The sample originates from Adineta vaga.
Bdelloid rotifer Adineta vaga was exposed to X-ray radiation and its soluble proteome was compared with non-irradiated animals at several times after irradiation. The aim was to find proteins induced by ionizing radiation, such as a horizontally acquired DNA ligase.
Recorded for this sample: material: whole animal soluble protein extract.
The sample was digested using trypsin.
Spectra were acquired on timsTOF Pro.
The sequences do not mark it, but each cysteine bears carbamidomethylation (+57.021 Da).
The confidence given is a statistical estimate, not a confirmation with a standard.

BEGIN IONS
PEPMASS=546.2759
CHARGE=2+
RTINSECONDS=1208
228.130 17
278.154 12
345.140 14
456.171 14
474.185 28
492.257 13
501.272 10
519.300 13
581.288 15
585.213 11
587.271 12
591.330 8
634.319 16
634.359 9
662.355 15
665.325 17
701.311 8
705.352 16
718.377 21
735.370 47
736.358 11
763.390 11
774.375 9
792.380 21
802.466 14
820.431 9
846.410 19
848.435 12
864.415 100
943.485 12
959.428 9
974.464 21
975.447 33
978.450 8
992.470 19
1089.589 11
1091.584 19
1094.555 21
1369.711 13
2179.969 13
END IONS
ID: VQETDQIMK [firm, 99%]
Chemical formula: C45H78N12O17S; Calculated mass: 1090.5329 Da; Matched intensity: 50%; Cleavages seen: 7 of 8; Order taken from the database: M8-K9
Fragment annotation:
| m/z | ion |
|---|---|
| 278.15 | y2 +MK |
| 519.30 | y4 +QI |
| 634.32 | y5 +D |
| 735.37 | y6 +T |
| 864.42 | y7 +E |
| 992.47 | y8 +Q |
| 228.13 | b2 +VQ |
| 701.31 | b6 |
| 846.41 | y7-18 |
| 974.46 | y8-18 |
| 975.45 | y8-17 |
| 345.14 | TDQ internal |
| 474.19 | QETD internal |